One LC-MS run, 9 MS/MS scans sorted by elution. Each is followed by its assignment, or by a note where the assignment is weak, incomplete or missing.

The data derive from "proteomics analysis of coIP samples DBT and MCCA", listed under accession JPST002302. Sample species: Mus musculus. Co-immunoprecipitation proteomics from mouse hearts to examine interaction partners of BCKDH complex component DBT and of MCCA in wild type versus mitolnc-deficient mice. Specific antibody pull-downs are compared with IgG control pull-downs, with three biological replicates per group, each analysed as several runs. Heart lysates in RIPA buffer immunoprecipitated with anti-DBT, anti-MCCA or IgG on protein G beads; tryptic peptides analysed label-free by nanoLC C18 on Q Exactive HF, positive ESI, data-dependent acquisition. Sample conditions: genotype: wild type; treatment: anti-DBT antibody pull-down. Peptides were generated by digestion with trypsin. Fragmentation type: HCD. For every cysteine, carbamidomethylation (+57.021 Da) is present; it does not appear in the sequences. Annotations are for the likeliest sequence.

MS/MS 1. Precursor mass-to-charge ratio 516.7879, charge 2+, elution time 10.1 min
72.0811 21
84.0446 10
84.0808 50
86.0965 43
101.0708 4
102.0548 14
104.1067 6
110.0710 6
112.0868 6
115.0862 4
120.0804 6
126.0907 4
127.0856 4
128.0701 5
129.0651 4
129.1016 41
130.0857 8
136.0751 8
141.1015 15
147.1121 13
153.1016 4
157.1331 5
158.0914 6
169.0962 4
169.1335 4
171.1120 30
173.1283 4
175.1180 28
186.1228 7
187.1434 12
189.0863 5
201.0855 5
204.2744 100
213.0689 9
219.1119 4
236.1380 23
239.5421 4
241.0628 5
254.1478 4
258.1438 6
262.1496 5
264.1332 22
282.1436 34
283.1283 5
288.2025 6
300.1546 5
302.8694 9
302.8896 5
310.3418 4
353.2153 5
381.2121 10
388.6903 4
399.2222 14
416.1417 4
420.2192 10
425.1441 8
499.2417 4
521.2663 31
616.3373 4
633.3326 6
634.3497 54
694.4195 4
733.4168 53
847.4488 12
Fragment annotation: 147.11: y1 +K; 521.27: y4 +NM[Oxidation]L; 634.35: y5 +L; 733.42: y6 +V; 171.11: b1 +[Acetyl]-K; 300.15: b2 +E; 399.22: b3 +V; 129.10: y1-H2O; 130.09: y1-NH3; 282.14: b2-H2O; 283.13: b2-NH3; 381.21: b3-H2O; 72.08: immonium V; 84.04: immonium E-H2O; 84.08: immonium K-NH3; 86.10: immonium L/I; 102.05: immonium E
Top hit: [Acetyl]-KEVLNM[Oxidation]LK [highly likely]
Mods: acetylation on the N-terminus and oxidation on M6
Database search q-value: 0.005
Protein's organism: Mus musculus
Order taken from the database: N5-L7

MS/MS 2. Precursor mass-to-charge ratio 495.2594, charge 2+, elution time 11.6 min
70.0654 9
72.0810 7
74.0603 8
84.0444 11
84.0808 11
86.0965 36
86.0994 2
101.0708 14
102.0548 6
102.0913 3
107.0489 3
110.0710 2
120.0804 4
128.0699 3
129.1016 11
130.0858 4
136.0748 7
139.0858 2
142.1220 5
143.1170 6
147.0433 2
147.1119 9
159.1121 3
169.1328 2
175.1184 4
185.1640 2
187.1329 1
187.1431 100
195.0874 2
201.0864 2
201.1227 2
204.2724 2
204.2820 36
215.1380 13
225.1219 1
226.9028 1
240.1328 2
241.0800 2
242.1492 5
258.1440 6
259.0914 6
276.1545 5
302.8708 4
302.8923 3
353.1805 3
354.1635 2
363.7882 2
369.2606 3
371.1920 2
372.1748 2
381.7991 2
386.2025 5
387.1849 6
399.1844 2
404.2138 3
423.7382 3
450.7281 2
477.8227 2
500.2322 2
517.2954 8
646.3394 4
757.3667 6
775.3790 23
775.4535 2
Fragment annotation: 147.11: y1 +K; 276.15: y2 +Q[Deamidated]; 404.21: y3 +Q; 517.30: y4 +L; 646.34: y5 +E; 775.38: y6 +E; 215.14: b2 +TI; 129.10: y1-H2O; 130.09: y1-NH3; 258.14: y2-H2O; 386.20: y3-H2O; 387.18: y3-NH3; 757.37: y6-H2O; 74.06: a1; 187.14: a2; 241.08: internal EE-H2O; 242.15: internal LQ; 259.09: internal EE; 353.18: internal ELQ-H2O; 354.16: internal IEE-H2O; 371.19: internal ELQ; 372.17: internal IEE; 500.23: internal EELQ; 84.04: immonium E-H2O; 84.08: immonium K-NH3; 86.10: immonium L/I; 101.07: immonium Q; 102.05: immonium E
Top hit: TIEELQQ[Deamidated]K [almost certain]
Mods: deamidation on Q7
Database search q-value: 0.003
Order taken from the database: T1-I2

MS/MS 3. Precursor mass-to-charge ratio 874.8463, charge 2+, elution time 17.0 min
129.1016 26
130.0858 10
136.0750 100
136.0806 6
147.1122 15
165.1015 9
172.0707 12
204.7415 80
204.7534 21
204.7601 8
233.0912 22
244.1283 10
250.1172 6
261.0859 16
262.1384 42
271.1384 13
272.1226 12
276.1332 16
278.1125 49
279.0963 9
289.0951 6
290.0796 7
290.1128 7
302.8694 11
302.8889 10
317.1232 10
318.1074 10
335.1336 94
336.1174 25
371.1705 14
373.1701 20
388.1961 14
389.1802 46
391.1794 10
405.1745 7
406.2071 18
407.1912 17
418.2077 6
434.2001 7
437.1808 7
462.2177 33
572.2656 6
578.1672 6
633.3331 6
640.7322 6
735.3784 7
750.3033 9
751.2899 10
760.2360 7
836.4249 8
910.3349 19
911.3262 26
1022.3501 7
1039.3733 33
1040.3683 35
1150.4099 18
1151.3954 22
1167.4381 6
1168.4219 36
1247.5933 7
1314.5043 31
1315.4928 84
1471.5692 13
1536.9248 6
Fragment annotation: 147.11: y1 +K; 262.14: y2 +D; 391.18: y3 +E; 462.22: y4 +A; 751.29: y6 +CQ[Deamidated]; 911.33: y7 +C; 1040.37: y8 +E; 1168.42: y9 +Q; 1315.49: y10 +F; 1471.57: y12 +GV; 278.11: b2 +YN; 335.13: b3 +G; 434.20: b4 +V; 129.10: y1-H2O; 130.09: y1-NH3; 244.13: y2-H2O; 373.17: y3-H2O; 1022.35: y8-H2O; 1150.41: y9-H2O; 1151.40: y9-NH3; 261.09: b2-NH3; 317.12: b3-H2O; 318.11: b3-NH3; 250.12: a2; 406.21: a4; 172.07: internal NG; 271.14: internal NGV; 276.13: internal FQ; 290.08: internal EC; 405.17: internal FQE; 418.21: internal NGVF; 578.17: internal QECC; 136.08: immonium Y
Top hit: YNGVFQECCQ[Deamidated]AEDK [more likely than not]; alternatively YNGVFQ[Deamidated]ECCQAEDK [less likely]
The site of the modification is ambiguous.
Protein's organism: Bos taurus

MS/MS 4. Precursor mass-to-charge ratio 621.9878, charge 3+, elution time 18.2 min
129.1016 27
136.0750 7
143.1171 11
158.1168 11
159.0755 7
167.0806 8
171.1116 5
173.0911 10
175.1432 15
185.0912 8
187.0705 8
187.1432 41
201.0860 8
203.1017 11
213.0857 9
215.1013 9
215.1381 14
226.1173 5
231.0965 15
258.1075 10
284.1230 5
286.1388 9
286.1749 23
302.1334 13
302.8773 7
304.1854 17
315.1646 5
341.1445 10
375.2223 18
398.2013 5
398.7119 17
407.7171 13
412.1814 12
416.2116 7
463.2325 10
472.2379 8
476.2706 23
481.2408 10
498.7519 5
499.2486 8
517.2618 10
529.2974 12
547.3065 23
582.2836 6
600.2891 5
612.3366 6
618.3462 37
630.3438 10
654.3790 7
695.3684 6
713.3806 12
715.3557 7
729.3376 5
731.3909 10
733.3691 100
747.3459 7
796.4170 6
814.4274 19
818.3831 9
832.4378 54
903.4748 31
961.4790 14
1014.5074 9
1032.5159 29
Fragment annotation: 814.43: y7; 407.72: y7(2+); 187.07: b2 +GE; 284.12: b3 +P; 341.14: b4 +G; 129.10: y1-H2O; 159.08: a2; 136.08: immonium Y
Top hit: GEPGFRGPPGPYGRPGHK isolated at M+1 [less likely]; alternatively HCVK[Methyl]GVTEAHVDQKNK [less likely]
The fragments do not clearly separate these candidates.

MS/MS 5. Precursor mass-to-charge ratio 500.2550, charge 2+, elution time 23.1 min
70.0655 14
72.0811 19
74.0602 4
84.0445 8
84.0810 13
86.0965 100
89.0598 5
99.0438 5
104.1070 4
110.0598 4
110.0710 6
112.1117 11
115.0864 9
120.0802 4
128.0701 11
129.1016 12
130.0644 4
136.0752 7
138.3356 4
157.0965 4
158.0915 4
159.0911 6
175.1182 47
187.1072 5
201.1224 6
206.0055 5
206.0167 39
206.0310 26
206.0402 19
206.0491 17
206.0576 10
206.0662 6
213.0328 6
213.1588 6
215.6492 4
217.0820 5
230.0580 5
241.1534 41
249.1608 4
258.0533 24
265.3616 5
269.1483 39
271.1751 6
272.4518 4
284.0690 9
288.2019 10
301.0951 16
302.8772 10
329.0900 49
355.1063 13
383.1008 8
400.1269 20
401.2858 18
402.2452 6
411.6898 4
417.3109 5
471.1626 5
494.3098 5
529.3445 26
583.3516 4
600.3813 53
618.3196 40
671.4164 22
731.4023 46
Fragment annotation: 175.12: y1 +R; 288.20: y2 +I; 401.29: y3 +L; 529.34: y4 +Q; 600.38: y5 +A; 671.42: y6 +A; 258.05: b2 +CN[Ammonia-loss]; 329.09: b3 +A; 400.13: b4 +A; 471.16: b5 +A; 158.09: y1-NH3; 271.18: y2-NH3; 583.35: y5-NH3; 383.10: b4-NH3; 230.06: a2; 301.10: a3; 84.04: immonium Q-NH3; 86.10: immonium L/I
Top hit: CN[Ammonia-loss]AAAQLIR [more likely than not]

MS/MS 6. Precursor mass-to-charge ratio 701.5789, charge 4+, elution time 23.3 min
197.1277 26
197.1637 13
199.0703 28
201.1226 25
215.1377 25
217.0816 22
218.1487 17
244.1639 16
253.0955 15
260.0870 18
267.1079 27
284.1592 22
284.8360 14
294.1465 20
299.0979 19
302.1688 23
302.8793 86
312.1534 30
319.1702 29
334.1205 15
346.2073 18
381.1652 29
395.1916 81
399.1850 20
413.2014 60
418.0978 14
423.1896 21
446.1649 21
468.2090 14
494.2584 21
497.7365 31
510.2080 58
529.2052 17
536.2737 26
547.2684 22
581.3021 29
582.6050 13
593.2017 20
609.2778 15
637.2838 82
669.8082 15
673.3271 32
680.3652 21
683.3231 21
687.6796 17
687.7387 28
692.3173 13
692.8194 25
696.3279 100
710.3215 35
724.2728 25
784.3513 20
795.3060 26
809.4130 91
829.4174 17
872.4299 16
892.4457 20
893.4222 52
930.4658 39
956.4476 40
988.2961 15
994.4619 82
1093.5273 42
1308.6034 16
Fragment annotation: 294.15: y2 +M[Oxidation]K; 423.19: y3 +E; 536.27: y4 +L; 673.33: y5 +H; 893.42: y7 +GY; 994.46: y8 +T; 497.74: y8(2+); 1093.53: y9 +V; 547.27: y9(2+); 1308.60: y12 +GSA; 683.32: y13(2+) +G; 784.35: y15(2+) +SN[Deamidated]; 217.08: b2 +ES; 829.42: y7-CH4SO; 930.47: y8-CH4SO; 199.07: b2-H2O; 312.15: b3-H2O; 413.20: b4-H2O; 710.32: b13-H2O(2+); 302.17: a3; 260.09: internal SN[Deamidated]G; 284.16: internal PVS; 381.17: internal GWH; 399.19: internal PVSN[Deamidated]; 510.21: internal GWHE
Top hit: ESITVGWHEPVSN[Deamidated]GGSAVTGYHLEM[Oxidation]K isolated at M+1 [highly likely]
Mods: deamidation on N13 and oxidation on M25
Protein's organism: Mus musculus
Order taken from the database: E1-S2, I3-V11, S12-N13, G15-A17, G20-Y21, M25-K26

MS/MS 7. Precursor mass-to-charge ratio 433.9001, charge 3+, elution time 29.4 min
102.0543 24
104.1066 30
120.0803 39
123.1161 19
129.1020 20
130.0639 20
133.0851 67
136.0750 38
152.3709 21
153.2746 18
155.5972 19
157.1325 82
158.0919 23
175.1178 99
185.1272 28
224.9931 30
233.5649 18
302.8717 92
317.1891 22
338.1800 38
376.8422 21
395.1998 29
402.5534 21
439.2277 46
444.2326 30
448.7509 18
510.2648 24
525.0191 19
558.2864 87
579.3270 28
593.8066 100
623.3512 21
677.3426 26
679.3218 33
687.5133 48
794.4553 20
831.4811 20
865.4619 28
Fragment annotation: 175.12: y1 +R; 338.18: y2 +Y; 439.23: y3 +T; 510.26: y4 +A; 623.35: y5 +I; 444.23: y7(2+) +LE[Cation:Na]; 558.29: y9(2+) +LD; 593.81: y10(2+) +A; 185.13: b2 +LA; 677.34: b6; 158.09: y1-NH3; 157.13: a2; 136.08: immonium Y
Top hit: LALDLEIATYR plus a sodium ion in place of a proton (+21.982 Da), site not determined [more likely than not]; alternatively LALDIEIATYR and a sodium ion in place of a proton (+21.982 Da), position not fixed by the fragments [less likely]
Mass alone cannot separate the I and L versions.

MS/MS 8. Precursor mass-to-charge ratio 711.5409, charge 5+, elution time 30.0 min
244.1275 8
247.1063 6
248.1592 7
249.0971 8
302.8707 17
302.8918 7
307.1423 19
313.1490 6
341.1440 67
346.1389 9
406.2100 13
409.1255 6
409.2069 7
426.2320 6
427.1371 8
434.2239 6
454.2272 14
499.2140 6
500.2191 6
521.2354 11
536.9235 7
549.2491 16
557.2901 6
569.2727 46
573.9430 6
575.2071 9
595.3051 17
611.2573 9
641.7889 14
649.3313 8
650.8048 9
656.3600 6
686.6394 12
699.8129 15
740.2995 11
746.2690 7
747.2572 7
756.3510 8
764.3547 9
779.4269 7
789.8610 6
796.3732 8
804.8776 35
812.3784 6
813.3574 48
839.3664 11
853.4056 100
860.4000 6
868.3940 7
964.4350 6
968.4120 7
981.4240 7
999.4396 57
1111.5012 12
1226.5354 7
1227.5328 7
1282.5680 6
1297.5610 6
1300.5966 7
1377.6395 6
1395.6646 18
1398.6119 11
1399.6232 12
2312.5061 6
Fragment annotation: 307.14: y2 +CK; 406.21: y3 +V; 521.24: y4 +D; 649.33: y5 +K; 764.35: y6 +D; 964.44: y8 +AE; 1111.50: y9 +F; 1226.54: y10 +D; 1297.56: y11 +A; 1398.61: y12 +T; 699.81: y12(2+); 756.35: y13(2+) +L; 804.88: y14(2+) +P; 536.92: y14(3+); 853.41: y15(2+) +P; 569.27: y15(3+); 427.14: b3 +[Acetyl]-SHC; 611.26: b5 +IA; 740.30: b6 +E; 839.37: b7 +V; 968.41: b8 +E; 1282.57: b11 +KDA; 641.79: b11(2+); 868.39: b15(2+); 249.10: b2-H2O; 409.13: b3-H2O; 1377.64: b12-H2O; 244.13: internal KD; 341.14: internal PEN; 454.23: internal IPEN; 595.31: internal PPLTAD; 1227.53: y10+i; 1399.62: y12+i
Top hit: [Acetyl]-SHCIAEVEKDAIPENLPPLTADFAEDKDVCK [more likely than not]

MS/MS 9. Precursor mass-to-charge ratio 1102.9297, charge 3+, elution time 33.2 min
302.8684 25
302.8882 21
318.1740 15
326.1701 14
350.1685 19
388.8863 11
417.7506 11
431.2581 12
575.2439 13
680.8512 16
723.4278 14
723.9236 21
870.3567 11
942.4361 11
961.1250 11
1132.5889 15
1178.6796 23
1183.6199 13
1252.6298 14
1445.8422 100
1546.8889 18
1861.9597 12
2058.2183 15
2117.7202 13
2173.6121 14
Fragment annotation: 318.17: y3 +NGK; 431.26: y4 +I; 1178.68: y10; 1445.84: y13 +PAV; 723.43: y13(2+); 1546.89: y14 +T; 350.17: b3 +TFT; 1132.59: b10; 680.85: b12(2+) +ID; 1861.96: b17; 326.17: internal PEV; 723.92: y13(2+)+i
Top hit: TFTVTEKPEVIDASELTPAVTTYK[Acetyl]LVINGK [about even]